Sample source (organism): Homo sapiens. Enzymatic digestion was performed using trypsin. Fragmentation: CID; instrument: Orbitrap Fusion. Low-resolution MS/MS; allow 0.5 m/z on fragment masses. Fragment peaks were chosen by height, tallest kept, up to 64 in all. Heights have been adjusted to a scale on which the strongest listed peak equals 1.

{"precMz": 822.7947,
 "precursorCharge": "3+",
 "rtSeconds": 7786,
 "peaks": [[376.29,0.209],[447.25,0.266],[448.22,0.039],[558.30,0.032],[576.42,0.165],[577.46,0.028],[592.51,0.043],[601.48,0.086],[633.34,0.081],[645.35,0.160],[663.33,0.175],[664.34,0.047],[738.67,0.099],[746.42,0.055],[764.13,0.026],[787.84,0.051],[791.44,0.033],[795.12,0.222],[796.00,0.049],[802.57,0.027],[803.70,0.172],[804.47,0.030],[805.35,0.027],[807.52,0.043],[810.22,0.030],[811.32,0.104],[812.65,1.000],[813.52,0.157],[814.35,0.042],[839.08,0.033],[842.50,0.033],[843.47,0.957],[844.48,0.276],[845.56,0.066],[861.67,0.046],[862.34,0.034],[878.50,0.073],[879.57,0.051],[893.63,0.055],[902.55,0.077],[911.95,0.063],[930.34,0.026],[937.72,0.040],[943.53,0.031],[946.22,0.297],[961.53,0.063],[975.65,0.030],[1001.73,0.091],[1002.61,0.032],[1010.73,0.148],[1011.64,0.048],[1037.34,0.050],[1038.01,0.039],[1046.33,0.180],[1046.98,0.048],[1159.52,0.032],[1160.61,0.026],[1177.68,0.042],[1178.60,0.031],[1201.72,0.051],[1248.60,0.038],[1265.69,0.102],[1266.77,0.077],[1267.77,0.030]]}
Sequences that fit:
* [TMT6plex]-SLSQPTPPPMPILSQSEAK[TMT6plex]	99%
PTMs: a TMT 6/10/11-plex tag on the N-terminus and a TMT 6/10/11-plex tag on K19; Share of listed intensity explained: 73%; Taxon: Homo sapiens; Measured neutral mass: 2465.362 Da
Assignments: 376.29 y1, 447.25 y2, 448.22 y2 isotope, 576.42 y3, 577.46 y3 isotope, 601.48 y9++, 633.34 b10++, 645.35 b4, 663.33 y4, 664.34 y4 isotope, 738.67 b12++, 764.13 y12++, 791.44 y5, 795.12 b13++, 812.65 y13++, 843.47 b6, 844.48 b6 isotope, 878.50 y6, 879.57 y6 isotope, 946.22 b16++, 975.65 y16++, 1001.73 b17-H2O++, 1010.73 b17++, 1046.33 b18++, 1201.72 y9, 1248.60 b10-NH3, 1265.69 b10, 1266.77 b10 isotope